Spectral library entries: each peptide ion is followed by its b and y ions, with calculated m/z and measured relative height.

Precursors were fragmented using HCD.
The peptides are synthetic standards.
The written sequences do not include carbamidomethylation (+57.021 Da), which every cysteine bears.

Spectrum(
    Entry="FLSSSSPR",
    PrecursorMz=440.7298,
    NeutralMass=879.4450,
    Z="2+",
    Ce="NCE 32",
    mz_array=[620.2998, 533.2678, 733.3839, 261.1598, 446.2358, 272.1717, 359.2037, 175.1190],
    intensity_array=[100, 12, 11, 10, 6, 3, 2, 1],
    annotation=["y6", "y5", "y7", "b2", "y4", "y2", "y3", "y1"]
)

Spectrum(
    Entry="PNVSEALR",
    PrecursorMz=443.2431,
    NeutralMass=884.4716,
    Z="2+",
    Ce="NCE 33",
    mz_array=[212.1030, 788.4261, 575.3148, 674.3832, 175.1190, 488.2827, 359.2401, 311.1714, 288.2030, 711.3672, 398.2034, 598.2831],
    intensity_array=[100, 97, 94, 69, 30, 26, 25, 11, 6, 2, 1, 1],
    annotation=["b2", "y7", "y5", "y6", "y1", "y4", "y3", "b3", "y2", "b7", "b4", "b6"]
)

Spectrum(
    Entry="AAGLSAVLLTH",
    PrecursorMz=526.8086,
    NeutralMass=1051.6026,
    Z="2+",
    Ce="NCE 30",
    mz_array=[740.4301, 200.1030, 257.1244, 910.5356, 143.0815, 483.2926, 653.3981, 582.3610, 156.0768, 370.2085, 313.1870, 853.5142, 400.2191, 471.2562, 427.2607, 570.3246],
    intensity_array=[100, 67, 38, 37, 34, 34, 33, 31, 24, 24, 13, 8, 6, 5, 4, 2],
    annotation=["y7", "b3", "y2", "y9", "b2", "y4", "y6", "y5", "y1", "y3", "b4", "y8", "b5", "b6", "y8 2+", "b7"]
)

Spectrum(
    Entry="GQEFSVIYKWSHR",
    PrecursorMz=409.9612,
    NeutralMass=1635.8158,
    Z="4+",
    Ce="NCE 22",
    mz_array=[495.2694, 438.7274, 588.3196, 186.0873, 544.8036, 585.2892, 441.5717, 330.5154, 357.1957, 399.2099, 392.5489, 661.8538, 713.3842, 549.2303, 175.1190, 315.1299, 876.4475, 363.5382, 293.1483, 312.1779, 648.2988],
    intensity_array=[100, 62, 43, 23, 22, 20, 13, 11, 11, 11, 7, 6, 6, 5, 4, 4, 4, 3, 2, 2, 2],
    annotation=["y7 2+", "y6 2+", "y9 2+", "b2", "y8 2+", "y4", "y10 3+", "y7 3+", "y5 2+", "y3", "y9 3+", "y10 2+", "y5", "b5", "y1", "b3", "y6", "y8 3+", "y4 2+", "y2", "b6"]
)

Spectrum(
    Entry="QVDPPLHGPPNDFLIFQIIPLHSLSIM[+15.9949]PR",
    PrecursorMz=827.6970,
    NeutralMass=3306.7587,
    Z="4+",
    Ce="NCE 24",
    mz_array=[834.4687, 989.2089, 891.0107, 1166.6350, 583.8212, 1027.5511, 640.3632, 760.9345, 947.5528, 819.4393, 696.9052, 764.3832, 556.6483, 228.1343, 343.1612, 822.1189, 707.8411, 820.9252, 841.1260, 1261.1854, 594.3429, 958.4887, 1021.0870, 272.1717],
    intensity_array=[100, 88, 63, 45, 43, 40, 31, 31, 26, 23, 20, 20, 18, 17, 14, 14, 12, 12, 6, 6, 5, 5, 5, 3],
    annotation=["y14 2+", "y26 3+", "y15 2+", "y10", "y10 2+", "y27 3+", "y11 2+", "y13 2+", "y16 2+", "y7", "y12 2+", "b14 2+", "y14 3+", "b2", "b3", "y21 3+", "b13 2+", "b15 2+", "y22 3+", "y22 2+", "y15 3+", "b17 2+", "y17 2+", "y2"]
)

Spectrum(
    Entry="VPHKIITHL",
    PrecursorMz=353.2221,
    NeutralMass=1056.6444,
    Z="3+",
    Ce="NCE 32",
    mz_array=[269.1608, 370.2085, 431.2689, 724.4716, 483.2926, 596.3766, 575.3664, 479.7953, 132.1019, 334.1874, 861.5305, 197.1284, 462.2823],
    intensity_array=[100, 72, 71, 48, 40, 38, 19, 14, 12, 10, 10, 9, 4],
    annotation=["y2", "y3", "y7 2+", "y6", "y4", "y5", "b5", "y8 2+", "y1", "b3", "y7", "b2", "b4"]
)